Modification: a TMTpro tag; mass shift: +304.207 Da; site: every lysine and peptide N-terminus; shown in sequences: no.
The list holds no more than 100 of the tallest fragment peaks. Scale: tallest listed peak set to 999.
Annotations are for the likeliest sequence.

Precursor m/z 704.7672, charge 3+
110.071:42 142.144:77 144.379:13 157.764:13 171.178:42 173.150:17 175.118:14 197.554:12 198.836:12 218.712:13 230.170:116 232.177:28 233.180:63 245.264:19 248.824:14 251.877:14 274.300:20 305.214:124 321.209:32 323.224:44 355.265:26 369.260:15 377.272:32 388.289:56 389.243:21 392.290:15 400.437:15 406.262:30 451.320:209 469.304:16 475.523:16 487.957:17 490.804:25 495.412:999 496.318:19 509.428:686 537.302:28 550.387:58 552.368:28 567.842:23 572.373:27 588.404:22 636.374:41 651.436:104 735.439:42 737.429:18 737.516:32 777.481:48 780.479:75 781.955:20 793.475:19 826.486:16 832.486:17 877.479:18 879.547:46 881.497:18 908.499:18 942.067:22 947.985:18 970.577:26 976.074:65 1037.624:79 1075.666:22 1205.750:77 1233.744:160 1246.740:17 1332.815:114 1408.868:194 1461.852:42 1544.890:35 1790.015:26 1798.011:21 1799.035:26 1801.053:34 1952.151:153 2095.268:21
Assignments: y1+ at 451.320, y2+ at 550.387, y3+ at 651.436, y4+ at 780.479, y5+ at 879.547, y7+ at 1075.666, y9+ at 1246.740, b1+ at 737.516, b1++ at 369.260, b3++ at 490.804, b4+ at 1037.624, b5++ at 567.842, b6+ at 1233.744, b7+ at 1332.815, b8+ at 1461.852, b9++ at 781.955, b9-H2O+ at 1544.890, a6+ at 1205.750, intact tag at 305.214
Candidates: {"KENGPVVETVK": "99%"}
Formula: C76[13C]21H165N17[15N]6O27
Theoretical neutral mass: 2111.2772 Da
Bonds covered: 10 of 10
Taxon: Mus musculus
Precursor neutral mass: 2111.280 Da
Stretches of unproven order: none

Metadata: The sample is from Mus musculus. The sample: strain: C57BL/6J; genotype: wild type; mixed in run: ages 6, 15, 24 and 30 months. Cleaved with trypsin. Instrument | Orbitrap Fusion Lumos.